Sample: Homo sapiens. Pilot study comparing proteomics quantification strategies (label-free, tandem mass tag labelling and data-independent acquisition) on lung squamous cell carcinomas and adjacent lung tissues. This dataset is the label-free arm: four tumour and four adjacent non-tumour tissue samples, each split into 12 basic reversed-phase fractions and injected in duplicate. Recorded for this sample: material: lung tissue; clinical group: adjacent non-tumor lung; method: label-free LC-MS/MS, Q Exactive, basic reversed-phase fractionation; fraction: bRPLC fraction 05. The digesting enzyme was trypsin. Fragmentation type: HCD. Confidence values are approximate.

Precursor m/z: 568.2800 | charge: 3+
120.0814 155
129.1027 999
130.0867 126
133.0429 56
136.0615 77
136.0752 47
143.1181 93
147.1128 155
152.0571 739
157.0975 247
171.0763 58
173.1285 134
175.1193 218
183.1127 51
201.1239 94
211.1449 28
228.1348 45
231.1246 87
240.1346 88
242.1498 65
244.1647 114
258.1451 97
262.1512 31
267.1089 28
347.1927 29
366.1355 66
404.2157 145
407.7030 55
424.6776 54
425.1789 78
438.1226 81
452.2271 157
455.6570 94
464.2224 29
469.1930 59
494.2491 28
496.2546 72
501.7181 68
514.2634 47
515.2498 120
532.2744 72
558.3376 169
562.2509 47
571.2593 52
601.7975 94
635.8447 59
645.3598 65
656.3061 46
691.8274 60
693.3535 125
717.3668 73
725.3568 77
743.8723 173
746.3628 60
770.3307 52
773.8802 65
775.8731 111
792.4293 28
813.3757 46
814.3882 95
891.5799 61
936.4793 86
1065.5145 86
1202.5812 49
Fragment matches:
m/z 120.0814: imm F
m/z 129.1027: a_1
m/z 130.0867: y_1-NH3
m/z 147.1128: y_1
m/z 157.0975: b_1
m/z 258.1451: y_2-H2O
m/z 347.1927: y_3
m/z 404.2157: y_4
m/z 452.2271: internal-KHEG
m/z 514.2634: y_5-H2O
m/z 515.2498: y_5-NH3
m/z 532.2744: y_5
m/z 601.7975: y_11²⁺
m/z 645.3598: y_6
m/z 773.8802: y_14²⁺
m/z 792.4293: y_7
m/z 936.4793: y_9
m/z 1065.5145: y_10
m/z 1202.5812: y_11
Top hit: (+43.01)-LSEKHEGSFIQGAEK - fairly confident, 90%
Mods: carbamylation on the N-terminus | Molecular formula: C73H115N21O26 | Explained intensity: 41% | Bonds covered: 10 of 14 | Precursor neutral mass: 1701.818 Da | Order not fixed by the main ion series: S2-K4, G7-S8, A13-E14